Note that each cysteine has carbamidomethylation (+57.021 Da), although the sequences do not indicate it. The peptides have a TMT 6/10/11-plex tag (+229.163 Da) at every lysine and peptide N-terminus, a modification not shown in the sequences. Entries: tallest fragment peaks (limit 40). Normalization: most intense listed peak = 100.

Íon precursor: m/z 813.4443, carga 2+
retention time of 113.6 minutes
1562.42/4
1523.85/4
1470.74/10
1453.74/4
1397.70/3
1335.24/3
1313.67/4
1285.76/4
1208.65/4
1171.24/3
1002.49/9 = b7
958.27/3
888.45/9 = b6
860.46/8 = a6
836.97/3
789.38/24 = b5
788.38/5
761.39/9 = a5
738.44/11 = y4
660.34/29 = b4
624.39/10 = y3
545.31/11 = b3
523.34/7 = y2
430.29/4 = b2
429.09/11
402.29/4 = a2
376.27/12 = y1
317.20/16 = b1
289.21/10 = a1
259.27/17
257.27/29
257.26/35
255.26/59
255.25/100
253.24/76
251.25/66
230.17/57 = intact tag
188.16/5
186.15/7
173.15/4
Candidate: SLDDEVNTFK (confident)
Modifications: only the fixed ones | Calculated mass: 1624.8714 Da | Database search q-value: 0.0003 | Protein match: Septin (A0A3Q2DRZ5)

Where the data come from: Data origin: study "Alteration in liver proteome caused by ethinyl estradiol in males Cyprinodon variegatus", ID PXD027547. The sample analysed here came from Cyprinodon variegatus. The sample: run type: fraction series; material: liver; sex: male; TMT mix: 5 ethinyl estradiol 100 ng/L pools and 5 solvent control (DMSO) pools; time: 7 days exposure. Protein cleavage by trypsin. Tandem mass spectra were obtained on LTQ Orbitrap Elite.